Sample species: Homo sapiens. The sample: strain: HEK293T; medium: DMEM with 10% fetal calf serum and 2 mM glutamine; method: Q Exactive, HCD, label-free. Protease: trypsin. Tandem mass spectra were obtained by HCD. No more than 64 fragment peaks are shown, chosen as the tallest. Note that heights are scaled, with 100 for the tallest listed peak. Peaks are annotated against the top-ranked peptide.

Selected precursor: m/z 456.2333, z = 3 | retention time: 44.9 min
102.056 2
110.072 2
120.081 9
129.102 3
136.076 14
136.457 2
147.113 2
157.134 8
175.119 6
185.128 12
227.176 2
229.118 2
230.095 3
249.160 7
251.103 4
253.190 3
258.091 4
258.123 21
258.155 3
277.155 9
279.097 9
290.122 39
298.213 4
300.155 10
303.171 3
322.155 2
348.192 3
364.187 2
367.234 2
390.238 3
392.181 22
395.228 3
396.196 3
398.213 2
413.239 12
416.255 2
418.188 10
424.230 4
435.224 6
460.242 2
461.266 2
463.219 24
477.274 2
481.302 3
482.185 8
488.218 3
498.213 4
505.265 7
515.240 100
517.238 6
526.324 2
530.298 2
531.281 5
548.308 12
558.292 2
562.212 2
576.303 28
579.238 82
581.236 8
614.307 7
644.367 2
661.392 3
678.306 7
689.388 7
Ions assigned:
175.119: y(1) +R
322.155: y(2) +M[Oxidation]
482.185: y(3) +C[Carbamidomethyl]
579.238: y(4) +P
290.122: y(4)²⁺
678.306: y(5) +V
396.196: y(6)²⁺ +I
185.128: b(2) +LA
298.213: b(3) +L
413.239: b(4) +D
576.303: b(5) +Y
689.388: b(6) +I
258.155: y(2)-CH4SO
418.188: y(3)-CH4SO
515.240: y(4)-CH4SO
562.212: y(4)-NH3
258.123: y(4)-CH4SO²⁺
614.307: y(5)-CH4SO
395.228: b(4)-H2O
558.292: b(5)-H2O
157.134: a(2)
548.308: a(5)
661.392: a(6)
229.118: internal-LD
230.095: internal-PC[Carbamidomethyl]-CO
249.160: internal-YI-CO
251.103: internal-DY-CO
258.091: internal-PC[Carbamidomethyl]
277.155: internal-YI
279.097: internal-DY
300.155: internal-ALD
392.181: internal-LDY
463.219: internal-ALDY
505.265: internal-LDYI
136.076: Imm-Y
Interpretation: LALDYIVPC[Carbamidomethyl]M[Oxidation]R [near certain, 99%]
Modifications: carbamidomethylation on C9 and oxidation on M10 | Molecular formula: C60H99N15O17S2 | Monoisotopic mass: 1365.6785 Da | Precursor mass error: -0.3 ppm | Intensity explained: 84% | From protein: Prolyl hydroxylase EGLN2 (EGLN2, Q96KS0) | Species: Homo sapiens | Order not fixed by the main ion series: L1-A2